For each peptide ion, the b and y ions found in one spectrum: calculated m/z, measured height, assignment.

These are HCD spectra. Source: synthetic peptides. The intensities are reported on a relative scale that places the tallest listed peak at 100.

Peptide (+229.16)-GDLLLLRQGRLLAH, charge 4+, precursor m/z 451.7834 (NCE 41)
402.219   100% = b2+
156.077   80% = y1+
515.303   66% = b3+
451.284   48% = b10+++
628.387   31% = b4+
526.673   20% = b12+++
227.114   14% = y2+
488.979   14% = b11+++
645.412   10% = y11++
741.471   10% = b5+
588.870   9% = y10++
789.506   8% = b12++
732.964   7% = b11++
287.192   6% = b1+
598.372   6% = b9++
701.954   6% = y12++
794.463   5% = y7+
453.282   4% = y4+
506.647   3% = y13+++
532.328   3% = y9++
397.735   2% = y7++

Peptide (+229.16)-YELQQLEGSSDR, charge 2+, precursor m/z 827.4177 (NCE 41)
175.119   100% = y1+
522.276   95% = b2+
521.231   57% = y5+
635.360   52% = b3+
763.419   47% = b4+
393.234   41% = b1+
891.477   39% = b5+
1132.559   18% = y10+
650.274   11% = y6+
1261.602   11% = y11+
1019.475   9% = y9+
290.146   8% = y2+
464.210   8% = y4+
1004.561   8% = b6+
1479.716   8% = b11+
377.178   7% = y3+
1190.625   2% = b8+

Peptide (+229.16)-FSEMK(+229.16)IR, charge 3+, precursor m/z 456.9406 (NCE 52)
175.119   100% = y1+
593.313   46% = b3+
377.239   45% = b1+
464.271   40% = b2+
288.203   14% = y2+
724.354   8% = b4+
388.754   2% = y4++
776.501   2% = y4+

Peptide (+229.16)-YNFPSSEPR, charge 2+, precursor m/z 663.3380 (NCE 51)
175.119   100% = y1+
272.172   100% = y2+
507.276   82% = b2+
393.234   49% = b1+
672.331   6% = y6+
488.246   2% = y4+
575.278   2% = y5+
838.430   2% = b5+
751.398   1% = b4+
819.400   1% = y7+

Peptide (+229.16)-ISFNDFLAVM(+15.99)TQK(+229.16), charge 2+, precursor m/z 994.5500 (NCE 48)
806.425   100% = b5+
343.254   63% = b1+
430.286   50% = b2+
504.334   36% = y2+
376.276   34% = y1+
953.493   19% = b6+
691.398   15% = b4+
605.382   12% = y3+
577.355   11% = b3+
1066.577   11% = b7+
1137.614   4% = b8+

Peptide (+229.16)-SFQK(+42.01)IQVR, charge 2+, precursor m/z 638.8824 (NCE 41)
175.119   100% = y1+
762.435   87% = b4+
592.329   67% = b3+
317.202   40% = b1+
381.721   29% = b4++
464.271   27% = b2+
875.519   25% = b5+
960.562   17% = y7+
274.187   15% = y2+
402.246   15% = y3+
685.436   15% = y5+
515.330   14% = y4+
813.494   14% = y6+
1003.577   12% = b6+

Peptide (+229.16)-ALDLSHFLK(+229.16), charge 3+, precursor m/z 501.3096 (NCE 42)
529.318   100% = b3+
489.360   62% = y2+
376.276   51% = y1+
636.428   43% = y3+
729.434   40% = b5+
642.402   32% = b4+
301.207   16% = b1+
414.291   14% = b2+
387.247   5% = y4++
433.750   5% = b6++
773.487   3% = y4+
860.519   1% = y5+
866.493   1% = b6+

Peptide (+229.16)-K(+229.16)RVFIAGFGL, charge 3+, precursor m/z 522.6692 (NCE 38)
615.908   100% = b7++
189.123   27% = y2+
717.953   27% = b9++
132.102   25% = y1+
689.442   23% = b8++
587.397   18% = b6++
551.879   9% = b5++
495.337   7% = b4++
336.192   2% = y3+
372.268   2% = b2++
1230.809   2% = b7+

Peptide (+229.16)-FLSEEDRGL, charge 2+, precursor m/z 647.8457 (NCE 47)
345.224   100% = y3+
377.239   98% = b1+
490.323   50% = b2+
577.355   34% = b3+
460.251   33% = y4+
706.397   28% = b4+
132.102   22% = y1+
189.123   16% = y2+
805.369   16% = y7+
589.294   15% = y5+
950.467   10% = b6+
835.440   9% = b5+
918.453   8% = y8+
718.337   4% = y6+

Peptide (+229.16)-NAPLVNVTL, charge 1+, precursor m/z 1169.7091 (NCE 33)
415.250   100% = b2+
625.387   82% = b4+
838.498   81% = b6+
724.456   70% = b5+
937.567   49% = b7+
344.213   42% = b1+
512.303   19% = b3+
1038.615   17% = b8+
755.466   11% = y7+